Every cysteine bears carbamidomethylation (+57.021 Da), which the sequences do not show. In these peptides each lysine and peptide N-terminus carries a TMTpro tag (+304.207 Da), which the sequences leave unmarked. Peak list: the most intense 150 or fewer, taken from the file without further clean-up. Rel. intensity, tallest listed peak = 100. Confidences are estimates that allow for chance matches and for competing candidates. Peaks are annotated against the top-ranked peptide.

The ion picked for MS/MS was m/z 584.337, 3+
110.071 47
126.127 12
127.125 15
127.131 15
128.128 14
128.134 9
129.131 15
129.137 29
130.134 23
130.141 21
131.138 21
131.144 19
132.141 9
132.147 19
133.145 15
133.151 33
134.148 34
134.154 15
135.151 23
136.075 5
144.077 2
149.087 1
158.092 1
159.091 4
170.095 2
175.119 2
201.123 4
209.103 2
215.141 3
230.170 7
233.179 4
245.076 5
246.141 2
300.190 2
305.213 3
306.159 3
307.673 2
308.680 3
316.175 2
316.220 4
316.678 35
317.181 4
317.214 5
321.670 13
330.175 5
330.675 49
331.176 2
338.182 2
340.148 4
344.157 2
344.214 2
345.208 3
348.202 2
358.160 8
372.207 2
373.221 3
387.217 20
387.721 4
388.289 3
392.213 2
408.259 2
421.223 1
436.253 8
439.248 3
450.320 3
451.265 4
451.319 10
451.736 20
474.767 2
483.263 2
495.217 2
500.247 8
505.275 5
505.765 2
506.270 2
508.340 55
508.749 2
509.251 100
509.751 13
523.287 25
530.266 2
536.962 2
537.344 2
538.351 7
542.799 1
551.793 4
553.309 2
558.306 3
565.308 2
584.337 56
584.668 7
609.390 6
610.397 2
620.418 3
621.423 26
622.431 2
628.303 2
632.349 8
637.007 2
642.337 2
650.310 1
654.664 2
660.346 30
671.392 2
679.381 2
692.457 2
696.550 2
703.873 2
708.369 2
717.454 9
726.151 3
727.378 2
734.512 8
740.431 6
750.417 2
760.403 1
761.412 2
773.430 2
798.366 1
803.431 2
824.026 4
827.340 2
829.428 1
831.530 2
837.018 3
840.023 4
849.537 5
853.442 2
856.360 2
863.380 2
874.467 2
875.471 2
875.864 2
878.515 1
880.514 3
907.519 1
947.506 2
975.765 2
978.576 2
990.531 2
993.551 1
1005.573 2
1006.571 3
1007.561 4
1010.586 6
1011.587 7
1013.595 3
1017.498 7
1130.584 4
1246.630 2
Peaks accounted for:
* 110.071 = imm. H
* 126.127 = tag reporter
* 127.125 = tag reporter
* 127.131 = tag reporter
* 128.128 = tag reporter
* 128.134 = tag reporter
* 129.131 = tag reporter
* 129.137 = tag reporter
* 130.134 = tag reporter
* 130.141 = tag reporter
* 131.138 = tag reporter
* 131.144 = tag reporter
* 132.141 = tag reporter
* 132.147 = tag reporter
* 133.145 = tag reporter
* 133.151 = tag reporter
* 134.148 = tag reporter
* 134.154 = tag reporter
* 135.151 = tag reporter
* 245.076 = int(ED)
* 305.213 = cleaved tag
* 321.670 = b3-H2O²⁺
* 330.675 = b3²⁺
* 331.176 = b3²⁺ iso1
* 338.182 = int(SHL)
* 340.148 = int(LED-H2O)
* 358.160 = int(LED)
* 387.217 = b4²⁺
* 387.721 = b4²⁺ iso1
* 408.259 = a1
* 436.253 = b1
* 451.319 = y1
* 451.736 = b5²⁺
* 495.217 = int(HLED)
* 500.247 = b6-H2O²⁺
* 505.275 = b2-H2O
* 508.340 = y2
* 509.251 = b6²⁺
* 509.751 = b6²⁺ iso1
* 523.287 = b2
* 584.337 = prec³⁺
* 584.668 = prec³⁺ iso1
* 621.423 = y3
* 622.431 = y3 iso1
* 632.349 = a3
* 642.337 = b3-H2O
* 660.346 = b3
* 734.512 = y4
* 773.430 = b4
* 831.530 = y5-H2O
* 849.537 = y5
* 978.576 = y6
* 1017.498 = b6
* 1130.584 = b7
Potential peptides:
* MSHLEDILGK 0.99
Chemical formula: C65[13C]14H133N15[15N]4O22S | Calculated mass: 1749.9944 Da | Protein: SUN domain-containing protein 1 (SUN1, O94901) | Protein positions: 435-444

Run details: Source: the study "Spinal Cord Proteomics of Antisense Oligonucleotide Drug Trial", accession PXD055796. Sample from Homo sapiens. Conditions of this sample: run type: fraction series; material: spinal cord tissue; extract: high-pH reversed-phase peptide fraction; fraction: 05. Protease used: trypsin. MS/MS on Orbitrap Astral, fragmentation by HCD.